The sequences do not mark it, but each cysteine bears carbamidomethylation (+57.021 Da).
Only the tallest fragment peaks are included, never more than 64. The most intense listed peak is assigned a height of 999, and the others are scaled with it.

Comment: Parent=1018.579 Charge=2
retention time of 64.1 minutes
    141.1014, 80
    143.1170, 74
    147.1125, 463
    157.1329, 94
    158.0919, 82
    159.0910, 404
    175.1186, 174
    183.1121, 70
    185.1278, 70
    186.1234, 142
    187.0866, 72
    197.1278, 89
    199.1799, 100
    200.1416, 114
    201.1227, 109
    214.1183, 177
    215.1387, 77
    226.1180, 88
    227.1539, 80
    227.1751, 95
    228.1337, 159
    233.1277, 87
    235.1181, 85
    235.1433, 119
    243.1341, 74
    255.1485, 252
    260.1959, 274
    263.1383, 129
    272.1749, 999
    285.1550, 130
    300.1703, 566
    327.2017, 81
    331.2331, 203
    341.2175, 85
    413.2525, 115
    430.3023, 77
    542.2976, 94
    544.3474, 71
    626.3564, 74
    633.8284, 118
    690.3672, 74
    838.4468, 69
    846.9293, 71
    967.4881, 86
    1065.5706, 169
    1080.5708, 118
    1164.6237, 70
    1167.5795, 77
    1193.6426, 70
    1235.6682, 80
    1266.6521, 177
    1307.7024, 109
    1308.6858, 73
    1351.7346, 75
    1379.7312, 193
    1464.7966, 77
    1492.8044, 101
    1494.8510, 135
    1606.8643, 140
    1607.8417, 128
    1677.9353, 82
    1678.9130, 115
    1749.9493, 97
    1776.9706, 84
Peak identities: y1 (147.1125) | y2 (260.1959) | y3 (331.2331) | y4 (430.3023) | y5 (544.3474) | y14 (1494.8510) | b2 (300.1703) | b3 (413.2525) | b4 (542.2976) | b10 (1167.5795) | b11 (1266.6521) | b11++ (633.8284) | b12 (1379.7312) | b12++ (690.3672) | b13 (1492.8044) | b14 (1606.8643) | b16 (1776.9706) | a2 (272.1749) | a12 (1351.7346) | int AI-CO (157.1329) | int AI (185.1278) | int NV-CO (186.1234) | int IL-CO (199.1799) | int NV (214.1183) | int LE-CO (215.1387) | int IL (227.1751) | int IN (228.1337) | int LE (243.1341) | int NVA (285.1550) | int INV (327.2017) | int LIN (341.2175) | imm. W (159.0910)
Best match: WILEPADRDAVLINVAIK
Assignment confidence: 99%
Other contenders: none in contention
Monoisotopic mass: 2035.1466 Da
Explained intensity: 64%
Backbone bonds with an ion: 11 of 17
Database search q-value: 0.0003
Neutral mass: 2035.143 Da

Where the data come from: The peptides come from proteins digested with trypsin. Which fragmentation method? HCD.